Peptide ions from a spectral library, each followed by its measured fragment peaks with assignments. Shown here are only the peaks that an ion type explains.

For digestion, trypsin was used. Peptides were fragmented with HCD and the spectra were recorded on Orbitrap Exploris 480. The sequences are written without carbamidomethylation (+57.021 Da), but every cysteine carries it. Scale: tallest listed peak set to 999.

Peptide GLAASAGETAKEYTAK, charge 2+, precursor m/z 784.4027
102.055 230 imm. E
115.086 41 internal AA-CO
129.102 341 y1-H2O
130.086 76 y1-NH3
136.075 258 imm. Y
143.081 47 internal AA
143.118 323 a2
147.113 246 y1
171.112 492 b2
212.102 41 internal AAS-H2O
218.149 204 y2
230.114 68 internal AAS
242.149 873 b3
285.192 118 a4
311.171 91 internal AKE-H2O
313.187 239 b4
319.197 154 y3
329.182 69 internal AKE
372.224 95 a5
382.208 252 b5-H2O
400.219 161 b5
443.261 63 a6
453.244 112 b6-H2O
471.255 96 b6
482.260 148 y4
549.278 89 y10^2
584.794 156 y11^2
593.298 44 y5-H2O
611.301 146 y5
619.306 46 y12-H2O^2
628.310 462 y12^2
654.825 70 y13-H2O^2
657.320 48 b8
663.830 528 y13^2
690.342 80 y14-H2O^2
699.348 630 y14^2
755.888 48 y15^2
775.396 341 prec-H2O^2
810.437 172 y7
911.481 332 y8
1040.525 187 y9
1086.541 117 b12
1097.546 999 y10
1168.583 562 y11
1237.604 58 y12-H2O
1249.604 94 b13
1255.613 819 y12
1326.653 265 y13
1350.656 81 b14
1397.696 126 y14
1421.683 83 b15
Match probability: 99%

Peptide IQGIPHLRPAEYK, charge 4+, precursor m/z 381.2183
101.070 80 imm. Q
110.071 65 imm. H
129.102 345 y1-H2O
130.086 156 y1-NH3
136.076 178 imm. Y
147.113 274 y1
225.123 35 b2-NH3
242.149 58 b2
281.159 30 b3-H2O
282.145 38 b3-NH3
292.165 29 y2-H2O
298.139 29 internal PAE
299.171 60 b3
310.176 258 y2
338.522 49 y8^3
370.872 602 y9^3
421.208 35 y3-H2O
427.572 42 y11^3
438.750 106 y7^2
507.280 293 y8^2
546.799 59 y9-H2O^2
547.294 47 y9-NH3^2
555.805 999 y9^2
607.313 62 y5
612.349 29 y10^2
640.860 64 y11^2
696.377 25 y12-NH3^2
876.490 65 y7
1013.559 28 y8
Match probability: 99%

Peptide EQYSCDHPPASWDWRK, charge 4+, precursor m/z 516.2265
101.071 158 imm. Q
102.055 146 a1
110.071 79 imm. H
129.102 67 y1-H2O
133.043 24 imm. C(cam)
136.076 999 imm. Y
147.113 43 y1
159.091 243 imm. W
223.107 107 internal YS-CO
225.097 25 internal DH-CO
240.098 298 b2-H2O
241.081 29 b2-NH3
245.149 115 y3^2
251.103 53 internal YS
253.092 49 internal DH
258.109 59 b2
381.530 43 y9^3
395.703 54 y5^2
403.160 30 b3-H2O
413.124 45 internal CDH
439.217 61 y6^2
489.293 270 y3
500.155 89 internal SCDH
518.901 111 y12^3
519.234 121 y12^3 isotope
523.263 100 y8^2
547.911 360 y13^3
562.784 26 y9-H2O^2
571.790 395 y9^2
602.265 130 y14^3
604.319 185 y4
640.320 101 y10^2
654.286 55 internal PPASWD
697.831 71 y11^2
768.845 26 y12-H2O^2
777.848 133 y12^2
778.347 153 y12^2 isotope
790.402 82 y5
812.360 39 y13-H2O^2
821.364 253 y13^2
877.426 83 y6
948.463 31 y7
1045.516 63 y8
1142.574 111 y9
Match probability: 99%